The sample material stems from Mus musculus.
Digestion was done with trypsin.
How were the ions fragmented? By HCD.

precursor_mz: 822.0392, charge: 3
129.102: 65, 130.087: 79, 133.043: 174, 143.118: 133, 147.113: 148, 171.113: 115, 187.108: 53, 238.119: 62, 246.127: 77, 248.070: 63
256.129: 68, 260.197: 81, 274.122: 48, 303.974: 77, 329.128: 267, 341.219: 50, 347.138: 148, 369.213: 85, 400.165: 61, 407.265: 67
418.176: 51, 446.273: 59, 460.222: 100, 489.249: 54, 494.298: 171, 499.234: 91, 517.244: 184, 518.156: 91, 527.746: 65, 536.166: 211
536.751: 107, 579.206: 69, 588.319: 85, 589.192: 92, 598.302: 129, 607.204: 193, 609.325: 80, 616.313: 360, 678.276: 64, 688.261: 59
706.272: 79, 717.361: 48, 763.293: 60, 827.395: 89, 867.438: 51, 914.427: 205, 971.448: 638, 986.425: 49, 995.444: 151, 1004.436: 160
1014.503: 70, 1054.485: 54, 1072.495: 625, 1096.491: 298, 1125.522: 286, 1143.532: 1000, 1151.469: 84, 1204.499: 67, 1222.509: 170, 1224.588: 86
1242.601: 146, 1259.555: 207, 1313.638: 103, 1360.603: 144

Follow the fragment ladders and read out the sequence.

The precursor is at m/z 822.0392, its charge is 3+, and its neutral mass is 2463.096 Da.

From a start of water plus a proton (19.018), the y ions read from the C-terminal end:
y1 147.113: +128.095 = K
y2 260.197: +113.084 = L/I
y3 407.265: +147.068 = F
y4 494.298: +87.033 = S
y5 609.325: +115.027 = D
y? 827.395: +218.070 = possibly A + M(+15.99), or M + S (order not shown)
y? 914.427: +87.032 = S
y? 971.448: +57.021 = G
y? 1072.495: +101.047 = T
y? 1143.532: +71.037 = A
y? 1242.601: +99.069 = V
y? 1313.638: +71.037 = A
Last y -> MH+ (whole peptide): 1150.47 = a gap (residues unknown)

Beginning at a proton (1.007), read the b ions from the N-terminus:
b2 187.108: +186.101 = possibly S + V (order not shown)
b3 347.138: +160.030 = C(+57.02)
b4 460.222: +113.084 = L/I
b5 517.244: +57.022 = G
b6 616.313: +99.069 = V
b7 717.361: +101.048 = T
b? 1004.436: +287.075 = a gap (residues unknown)
b? 1151.469: +147.033 = M(+15.99)
b? 1222.509: +71.040 = A

That gives {186.101}C(cam)LGVT{287.075}M(ox)AVATGS{218.070}DSFLK; these steps do not settle the rest. L is written for L/I.

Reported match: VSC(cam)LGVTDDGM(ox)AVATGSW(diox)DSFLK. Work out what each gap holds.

186.101 Da is VS, whose residues add up to 186.100.
287.075 Da is DDG, whose residues add up to 287.075.
218.070 Da is W(diox), whose residues add up to 218.069.
Whole peptide: calculated 2463.093 Da, measured 2463.096.

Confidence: probable
Assigned peaks: 147.113: y1, 260.197: y2, 407.265: y3, 494.298: y4, 609.325: y5, 827.395: y6, 914.427: y7, 971.448: y8, 1072.495: y9, 536.751: y9^2, 1143.532: y10, 1242.601: y11, 1313.638: y12, 187.108: b2, 347.138: b3, 460.222: b4, 517.244: b5, 616.313: b6, 717.361: b7, 1004.436: b10, 1151.469: b11, 1222.509: b12, 129.102: y1-18, 130.087: y1-17, 1054.485: y9-18, 527.746: y9-18^2, 1125.522: y10-18, 1224.588: y11-18, 329.128: b3-18, 499.234: b5-18, 598.302: b6-18, 986.425: b10-18, 1204.499: b12-18, 489.249: a5, 588.319: a6, 143.118: internal-LG-28, 171.113: internal-LG, 246.127: internal-C(cam)L-28, 248.070: internal-SC(cam), 274.122: internal-C(cam)L, 418.176: internal-SC(cam)LG, 133.043: imm(C(cam))